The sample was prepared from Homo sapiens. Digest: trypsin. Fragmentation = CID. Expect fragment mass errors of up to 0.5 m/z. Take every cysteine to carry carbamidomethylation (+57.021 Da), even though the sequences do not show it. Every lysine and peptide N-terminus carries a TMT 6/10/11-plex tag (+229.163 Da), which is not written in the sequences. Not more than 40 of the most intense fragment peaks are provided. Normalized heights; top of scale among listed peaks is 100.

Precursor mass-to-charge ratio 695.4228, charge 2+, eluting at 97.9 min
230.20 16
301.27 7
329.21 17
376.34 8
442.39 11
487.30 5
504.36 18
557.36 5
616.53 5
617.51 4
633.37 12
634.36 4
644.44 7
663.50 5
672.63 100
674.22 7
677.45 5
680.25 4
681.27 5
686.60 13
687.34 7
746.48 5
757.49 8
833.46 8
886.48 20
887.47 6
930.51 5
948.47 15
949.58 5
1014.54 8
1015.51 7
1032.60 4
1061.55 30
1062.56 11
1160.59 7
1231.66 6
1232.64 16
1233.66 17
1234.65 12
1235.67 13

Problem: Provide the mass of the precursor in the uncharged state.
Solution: The m/z less the proton mass (1.00728), all multiplied by 2, is 1388.831 Da.

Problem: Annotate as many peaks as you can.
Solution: [(376.34, "y1+ +K"), (504.36, "y2+ +Q"), (633.37, "y3+ +E"), (746.48, "y4+ +I"), (833.46, "y5+ +S"), (948.47, "y6+ +S[+27.9949]"), (1061.55, "y7+ +I"), (329.21, "b1+ +V"), (442.39, "b2+ +I"), (557.36, "b3+ +S[+27.9949]"), (644.44, "b4+ +S"), (757.49, "b5+ +I"), (886.48, "b6+ +E"), (1014.54, "b7+ +Q"), (487.30, "y2-NH3+"), (930.51, "y6-H2O+"), (301.27, "a1+"), (686.60, "prec-H2O++"), (634.36, "y3+ iso1"), (887.47, "b6+ iso1"), (949.58, "y6+ iso1"), (1062.56, "y7+ iso1")]

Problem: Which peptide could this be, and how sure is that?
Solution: VIS[+27.9949]SIEQK (prob. 85%); none of these (prob. 15%)

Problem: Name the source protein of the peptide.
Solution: 14-3-3 protein eta (YWHAH, Q04917), residues 62 to 69; number of other genes with the same peptide: 4.

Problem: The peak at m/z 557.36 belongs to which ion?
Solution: m/z 557.36 is b3+: the first 3 residues (VIS), charge 1+.

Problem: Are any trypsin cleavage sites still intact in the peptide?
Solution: No missed cleavages.

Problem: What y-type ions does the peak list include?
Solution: y1, y2, y3, y4, y5, y6 and y7.